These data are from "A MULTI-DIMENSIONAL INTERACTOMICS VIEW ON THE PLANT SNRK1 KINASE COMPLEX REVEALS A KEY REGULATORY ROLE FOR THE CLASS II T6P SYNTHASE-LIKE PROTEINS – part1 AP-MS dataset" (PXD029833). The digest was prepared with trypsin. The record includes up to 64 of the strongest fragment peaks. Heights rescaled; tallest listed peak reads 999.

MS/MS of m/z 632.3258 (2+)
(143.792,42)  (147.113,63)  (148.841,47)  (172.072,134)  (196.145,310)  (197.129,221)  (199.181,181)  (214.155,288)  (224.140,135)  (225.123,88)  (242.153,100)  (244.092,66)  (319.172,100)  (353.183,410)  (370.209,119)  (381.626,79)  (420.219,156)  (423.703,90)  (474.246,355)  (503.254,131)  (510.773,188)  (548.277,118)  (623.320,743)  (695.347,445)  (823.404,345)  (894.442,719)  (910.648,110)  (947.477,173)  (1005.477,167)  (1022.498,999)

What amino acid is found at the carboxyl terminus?
Arginine, i.e. R.

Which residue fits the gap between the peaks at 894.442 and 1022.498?
The interval measures 128.056 and matches glutamine (Q), residue mass 128.059.

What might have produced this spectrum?
  QIQAQFQTSGR [0.99]

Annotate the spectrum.
319.172 (y3); 420.219 (y4); 548.277 (y5); 695.347 (y6); 823.404 (y7); 894.442 (y8); 1022.498 (y9); 242.153 (b2); 370.209 (b3); 1005.477 (y9-NH3); 224.140 (b2-H2O); 225.123 (b2-NH3); 353.183 (b3-NH3); 214.155 (a2); 623.320 (parent-H2O++)

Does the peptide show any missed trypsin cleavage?
No, none.

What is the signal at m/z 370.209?
m/z 370.209 is b3: the first 3 residues (QIQ), charge 1+.